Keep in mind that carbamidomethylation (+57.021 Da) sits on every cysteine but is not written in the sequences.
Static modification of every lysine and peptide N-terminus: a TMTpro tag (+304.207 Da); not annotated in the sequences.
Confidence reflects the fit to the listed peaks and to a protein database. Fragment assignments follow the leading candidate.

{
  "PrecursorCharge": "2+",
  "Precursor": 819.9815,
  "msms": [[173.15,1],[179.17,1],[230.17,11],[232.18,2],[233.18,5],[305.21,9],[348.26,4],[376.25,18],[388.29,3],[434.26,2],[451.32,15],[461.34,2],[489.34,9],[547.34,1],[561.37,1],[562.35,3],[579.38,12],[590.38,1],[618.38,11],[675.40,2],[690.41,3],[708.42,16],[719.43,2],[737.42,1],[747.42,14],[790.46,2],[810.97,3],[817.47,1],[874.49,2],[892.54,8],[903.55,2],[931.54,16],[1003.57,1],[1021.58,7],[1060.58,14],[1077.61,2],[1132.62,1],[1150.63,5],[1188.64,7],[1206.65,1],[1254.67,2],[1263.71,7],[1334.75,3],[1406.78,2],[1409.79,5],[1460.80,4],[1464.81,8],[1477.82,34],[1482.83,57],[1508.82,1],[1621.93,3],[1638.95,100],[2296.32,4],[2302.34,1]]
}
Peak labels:
tag ion: 305.21
a1: 348.26
b1: 376.25
y1: 451.32
a2: 461.34
b2: 489.34
y2-H2O: 561.37
y2-NH3: 562.35
y2: 579.38
a3: 590.38
b3: 618.38
y3-H2O: 690.41
y3: 708.42
a4: 719.43
b4: 747.42
p-H2O++: 810.97
y5: 892.54
a6: 903.55
b6: 931.54
y6-H2O: 1003.57
y6: 1021.58
b7: 1060.58
y7-H2O: 1132.62
y7: 1150.63
b8: 1188.64
y8: 1263.71
p: 1638.95
Candidates:
- ALEEAIEQK, confident
Modifications: only the fixed ones
Mass error: -0.1 ppm
Share of listed intensity explained: 64%
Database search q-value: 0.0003
From protein: Myosin-9 (MYH9, A0A9F2QYK1)
Residues: 1484-1492
Precursor neutral mass: 1637.948 Da
Residues whose order the peaks leave open: A5-I6

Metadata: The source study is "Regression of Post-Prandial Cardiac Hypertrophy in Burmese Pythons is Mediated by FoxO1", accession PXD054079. Sample species: Python bivittatus. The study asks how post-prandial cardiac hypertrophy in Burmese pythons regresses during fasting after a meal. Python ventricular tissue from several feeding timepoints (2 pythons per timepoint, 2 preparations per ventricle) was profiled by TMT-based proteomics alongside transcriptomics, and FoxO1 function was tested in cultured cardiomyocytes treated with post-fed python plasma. Recorded for this sample: material: heart ventricle tissue; mixed: pooled feeding timepoints (TMT multiplex). Digestion protease: trypsin. Spectrometer: Q Exactive HF-X. Peaks come from MaxQuant's processed lists, in which most multiply charged fragments are given as 1+.